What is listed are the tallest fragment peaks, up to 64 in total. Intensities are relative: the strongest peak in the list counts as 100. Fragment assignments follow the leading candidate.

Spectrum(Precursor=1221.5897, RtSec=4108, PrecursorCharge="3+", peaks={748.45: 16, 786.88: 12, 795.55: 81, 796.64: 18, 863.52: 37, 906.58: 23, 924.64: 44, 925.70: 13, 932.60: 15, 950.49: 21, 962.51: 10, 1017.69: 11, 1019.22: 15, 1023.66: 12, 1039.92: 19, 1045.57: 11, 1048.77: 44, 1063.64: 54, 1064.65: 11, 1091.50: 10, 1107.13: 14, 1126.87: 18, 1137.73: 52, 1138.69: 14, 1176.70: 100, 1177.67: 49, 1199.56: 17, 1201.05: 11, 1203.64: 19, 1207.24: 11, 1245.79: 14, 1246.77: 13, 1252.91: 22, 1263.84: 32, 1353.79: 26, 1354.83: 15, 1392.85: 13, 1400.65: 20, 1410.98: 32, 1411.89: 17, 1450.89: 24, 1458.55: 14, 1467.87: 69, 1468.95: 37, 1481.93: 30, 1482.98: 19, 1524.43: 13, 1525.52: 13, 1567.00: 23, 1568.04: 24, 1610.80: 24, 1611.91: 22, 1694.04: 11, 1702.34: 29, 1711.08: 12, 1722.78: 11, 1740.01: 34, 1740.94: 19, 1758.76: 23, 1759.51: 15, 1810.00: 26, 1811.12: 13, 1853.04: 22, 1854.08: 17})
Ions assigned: 795.55 y7; 796.64 y7+i; 906.58 y8-H2O; 924.64 y8; 925.70 y8+i; 1023.66 y9; 1126.87 y20^2; 1137.73 y10; 1138.69 y10+i; 1252.91 y11; 1263.84 b22^2; 1353.79 y12; 1354.83 y12+i; 1400.65 y25^2; 1467.87 y13; 1468.95 y13+i; 1567.00 y14; 1568.04 y14+i; 1702.34 b30^2; 1722.78 b15-H2O; 1758.76 y31^2 or b31^2; 1810.00 y16; 1811.12 y16+i
First choice: M[Oxidation]FTEQ[Ammonia-loss]LDSIISFAEELNEVNTDNVEPTTHVLK - 60%

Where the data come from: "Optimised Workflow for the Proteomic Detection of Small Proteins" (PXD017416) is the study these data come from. Derived from Bacillus subtilis subsp. subtilis str. 168. Experimental condition: strain: 168 trp+; material: cells (intracellular proteins); extract: Lys-C digest; method: LTQ Orbitrap Elite, CID. Dissociation method: CID. Expect fragment mass errors of up to 0.5 m/z.